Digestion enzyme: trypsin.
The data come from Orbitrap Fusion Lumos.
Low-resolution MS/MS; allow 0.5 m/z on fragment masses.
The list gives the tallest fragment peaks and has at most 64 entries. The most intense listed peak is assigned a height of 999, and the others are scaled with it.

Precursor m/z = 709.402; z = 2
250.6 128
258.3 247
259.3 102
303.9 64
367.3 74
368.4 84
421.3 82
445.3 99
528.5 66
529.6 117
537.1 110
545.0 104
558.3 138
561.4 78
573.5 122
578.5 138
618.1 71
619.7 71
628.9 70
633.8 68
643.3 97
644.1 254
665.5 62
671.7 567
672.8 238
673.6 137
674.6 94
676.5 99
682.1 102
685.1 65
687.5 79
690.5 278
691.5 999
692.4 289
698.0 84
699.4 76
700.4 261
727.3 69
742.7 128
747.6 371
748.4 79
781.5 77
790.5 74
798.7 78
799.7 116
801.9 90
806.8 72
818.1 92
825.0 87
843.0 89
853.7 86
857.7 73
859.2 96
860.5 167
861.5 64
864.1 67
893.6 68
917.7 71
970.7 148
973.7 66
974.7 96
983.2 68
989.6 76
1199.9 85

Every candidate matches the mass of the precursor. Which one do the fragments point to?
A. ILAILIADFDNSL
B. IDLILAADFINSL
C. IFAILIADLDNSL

Option C. How many b and y ions does each candidate match? 3 for A, 2 for B and 12 for C.

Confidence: 99%
Annotated peaks: 445.3 b4+, 558.3 b5+, 561.4 y5+, 671.7 b6+, 672.8 b6+ M+1, 676.5 y6+, 700.4 prec-H2O++, 742.7 b7+, 747.6 y7+, 748.4 y7+ M+1, 857.7 b8+, 860.5 y8+, 861.5 y8+ M+1, 970.7 b9+, 973.7 y9+, 1199.9 b11+